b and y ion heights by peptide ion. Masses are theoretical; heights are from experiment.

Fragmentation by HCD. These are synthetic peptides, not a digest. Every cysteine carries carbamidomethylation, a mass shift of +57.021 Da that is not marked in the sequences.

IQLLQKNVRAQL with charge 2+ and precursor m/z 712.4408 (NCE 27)
[242.150,100] "b2"
[355.234,86] "b3"
[468.318,14] "b4"
[487.299,14] "y4"
[535.327,14] "y9 2+"
[591.870,71] "y10 2+"
[646.893,43] "b11 2+"
[655.899,71] "y11 2+"
[700.410,57] "y6"
[828.505,43] "y7"
[956.564,57] "y8"
[1069.648,43] "y9"
[1182.732,43] "y10"

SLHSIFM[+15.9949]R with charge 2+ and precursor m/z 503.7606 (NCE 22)
[175.119,1] "y1"
[201.123,9] "b2"
[338.182,24] "b3"
[403.703,100] "y6 2+"
[460.245,4] "y7 2+"
[469.223,7] "y3"
[538.298,3] "b5"
[582.307,8] "y4"
[669.339,36] "y5"
[806.398,10] "y6"

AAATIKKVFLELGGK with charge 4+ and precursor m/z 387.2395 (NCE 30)
[131.081,2] "y3 2+"
[143.081,39] "b2"
[147.113,33] "y1"
[187.624,6] "y4 2+"
[204.134,28] "y2"
[214.119,5] "b3"
[261.156,100] "y3"
[315.166,6] "b4"
[374.240,61] "y4"
[444.947,12] "y12 3+"
[448.275,6] "b13 3+"
[468.626,12] "y13 3+"
[492.305,15] "y14 3+"
[495.803,5] "y9 2+"
[503.282,34] "y5"
[559.850,18] "y10 2+"
[616.366,27] "y6"
[666.916,18] "y12 2+"
[702.435,6] "y13 2+"
[763.435,19] "y7"
[862.503,14] "y8"
[990.598,12] "y9"

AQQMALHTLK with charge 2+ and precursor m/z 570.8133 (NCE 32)
[147.113,22] "y1"
[200.103,100] "b2"
[260.197,10] "y2"
[328.162,35] "b3"
[341.716,1] "y6 2+"
[361.245,23] "y3"
[407.236,3] "y7 2+"
[459.202,6] "b4"
[471.265,9] "y8 2+"
[498.303,37] "y4"
[530.239,5] "b5"
[535.295,9] "y9 2+"
[611.388,24] "y5"
[643.323,3] "b6"
[682.425,52] "y6"
[780.382,4] "b7"
[813.465,70] "y7"
[881.430,5] "b8"
[941.524,89] "y8"
[994.514,2] "b9"

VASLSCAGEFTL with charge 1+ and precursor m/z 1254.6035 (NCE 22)
[458.261,2] "b5"
[618.292,11] "b6"
[637.319,10] "y6"
[689.329,34] "b7"
[746.350,11] "b8"
[797.350,27] "y7"
[875.393,81] "b9"
[884.382,28] "y8"
[997.466,11] "y9"
[1022.461,100] "b10"
[1084.498,23] "y10"
[1123.509,69] "b11"

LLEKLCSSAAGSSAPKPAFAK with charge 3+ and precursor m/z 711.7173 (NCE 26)
[147.113,17] "y1"
[218.150,12] "y2"
[227.175,31] "b2"
[356.218,15] "b3"
[365.218,6] "y3"
[379.732,27] "y7 2+"
[415.250,13] "y8 2+"
[458.766,10] "y9 2+"
[466.250,3] "b8 2+"
[484.313,11] "b4"
[501.768,7] "b9 2+"
[502.282,14] "y10 2+"
[530.793,18] "y11 2+"
[533.308,24] "y5"
[537.287,13] "b10 2+"
[565.797,10] "b11 2+"
[566.311,21] "y12 2+"
[597.397,28] "b5"
[601.830,8] "y13 2+"
[609.313,8] "b12 2+"
[645.346,14] "y14 2+"
[652.829,3] "b13 2+"
[688.348,3] "b14 2+"
[688.862,27] "y15 2+"
[757.428,12] "b6"
[758.456,100] "y7"
[768.877,71] "y16 2+"
[825.419,60] "y17 2+"
[829.493,19] "y8"
[844.460,6] "b7"
[889.467,29] "y18 2+"
[916.525,22] "y9"
[931.492,7] "b8"
[953.988,42] "y19 2+"
[958.501,6] "b19 2+"
[994.019,9] "b20 2+"
[1002.529,15] "b9"
[1003.557,21] "y10"
[1010.530,3] "y20 2+"
[1060.579,21] "y11"
[1073.566,10] "b10"
[1130.587,5] "b11"
[1131.616,11] "y12"
[1202.653,3] "y13"
[1217.620,5] "b12"
[1375.689,10] "b14"
[1376.717,8] "y15"

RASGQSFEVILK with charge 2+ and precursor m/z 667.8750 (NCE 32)
[147.113,52] "y1"
[228.146,1] "b2"
[260.197,72] "y2"
[294.148,1] "b6 2+"
[315.178,1] "b3"
[367.683,6] "b7 2+"
[373.281,21] "y3"
[432.204,43] "b8 2+"
[472.349,10] "y4"
[481.738,29] "b9 2+"
[500.258,6] "b5"
[538.280,7] "b10 2+"
[587.290,11] "b6"
[594.822,1] "b11 2+"
[601.392,2] "y5"
[734.358,12] "b7"
[863.401,95] "b8"
[962.469,100] "b9"
[1075.553,78] "b10"
[1178.642,1] "y11"
[1188.637,30] "b11"

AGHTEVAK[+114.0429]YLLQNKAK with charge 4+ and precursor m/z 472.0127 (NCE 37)
[129.066,8] "b2"
[147.113,33] "y1"
[218.150,32] "y2"
[248.611,4] "b5 2+"
[266.125,50] "b3"
[294.677,2] "y5 2+"
[298.145,2] "b6 2+"
[346.245,30] "y3"
[351.219,14] "y6 2+"
[367.172,37] "b4"
[407.761,11] "y7 2+"
[454.733,6] "b8 2+"
[460.288,62] "y4"
[489.293,16] "y8 2+"
[496.215,100] "b5"
[586.328,3] "y14 3+"
[588.346,64] "y5"
[595.283,69] "b6"
[610.362,5] "y9 2+"
[645.880,3] "y10 2+"
[666.321,42] "b7"
[701.430,86] "y6"
[814.515,41] "y7"
[908.458,7] "b8"
[977.578,27] "y8"

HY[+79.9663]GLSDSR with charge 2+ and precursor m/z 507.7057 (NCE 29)
[175.119,20] "y1"
[262.151,100] "y2"
[381.096,27] "b2"
[551.201,8] "b4"
[634.315,28] "y6"
[753.260,68] "b6"
[877.345,43] "y7"

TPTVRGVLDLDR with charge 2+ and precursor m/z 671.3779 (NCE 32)
[175.119,86] "y1"
[199.108,3] "b2"
[300.155,2] "b3"
[403.230,100] "y3"
[470.267,2] "b9 2+"
[518.257,6] "y4"
[555.325,8] "b5"
[572.328,6] "y10 2+"
[584.322,3] "b11 2+"
[612.346,12] "b6"
[620.854,8] "y11 2+"
[631.341,3] "y5"
[730.409,2] "y6"
[787.431,23] "y7"
[824.499,6] "b8"
[939.526,83] "b9"
[1052.610,3] "b10"
[1167.637,45] "b11"

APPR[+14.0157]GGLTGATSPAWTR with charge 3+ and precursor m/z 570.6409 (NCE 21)
[169.097,6] "b2"
[276.167,3] "y2"
[315.672,38] "y5 2+"
[332.200,1] "b7 2+"
[359.188,17] "y6 2+"
[382.724,12] "b8 2+"
[409.711,10] "y7 2+"
[411.235,15] "b9 2+"
[446.754,51] "b10 2+"
[462.246,5] "y3"
[473.741,4] "y9 2+"
[497.277,52] "b11 2+"
[524.265,6] "y10 2+"
[533.283,4] "y4"
[540.793,46] "b12 2+"
[624.838,3] "b14 2+"
[630.336,100] "y5"
[663.394,9] "b7"
[717.368,41] "y6"
[717.878,4] "b15 2+"
[764.441,9] "b8"
[768.402,1] "b16 2+"
[771.413,34] "y15 2+"
[818.416,33] "y7"
[821.463,6] "b9"
[889.453,4] "y8"
[892.500,16] "b10"
[946.474,11] "y9"
[993.548,6] "b11"
[1047.522,1] "y10"
[1080.580,10] "b12"